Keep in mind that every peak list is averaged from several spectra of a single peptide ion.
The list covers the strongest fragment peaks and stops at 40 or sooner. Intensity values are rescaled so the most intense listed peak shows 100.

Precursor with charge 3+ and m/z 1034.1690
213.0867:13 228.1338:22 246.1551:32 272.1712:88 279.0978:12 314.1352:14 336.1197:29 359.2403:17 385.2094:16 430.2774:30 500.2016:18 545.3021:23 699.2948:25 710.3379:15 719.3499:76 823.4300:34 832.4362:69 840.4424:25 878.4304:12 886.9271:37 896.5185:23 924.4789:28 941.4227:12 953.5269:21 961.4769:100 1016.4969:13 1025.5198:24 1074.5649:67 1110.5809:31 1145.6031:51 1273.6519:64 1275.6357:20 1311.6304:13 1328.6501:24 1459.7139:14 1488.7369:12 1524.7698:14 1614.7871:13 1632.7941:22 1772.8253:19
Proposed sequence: LGVDIDNLLC(+57.02)SQPDTGEQALEIC(+71.04)DALAR, very strong
Theoretical neutral mass: 3099.4853 Da
Share of listed intensity explained: 69%
Bonds covered: 15 of 27
Species: Escherichia coli
Fragment ions:
| m/z | ion |
|---|---|
| 213.0867 | int. PD |
| 228.1338 | int. NL |
| 246.1551 | y2 |
| 314.1352 | int. PDT |
| 359.2403 | y3 |
| 385.2094 | b4 |
| 430.2774 | y4 |
| 500.2016 | int. PDTGE |
| 545.3021 | y5 |
| 710.3379 | b7-NH3 |
| 719.3499 | y6 |
| 823.4300 | b8-NH3 |
| 832.4362 | y7 |
| 840.4424 | b8 |
| 878.4304 | y16-NH3++ |
| 886.9271 | y16++ |
| 953.5269 | b9 |
| 961.4769 | y8 |
| 1074.5649 | y9 |
| 1145.6031 | y10 |
| 1273.6519 | y11 |
| 1311.6304 | b12-NH3 |
| 1328.6501 | b12 |
| 1459.7139 | y13 |
| 1772.8253 | y16 |

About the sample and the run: Sample organism: Escherichia coli. Acquired with HCD fragmentation.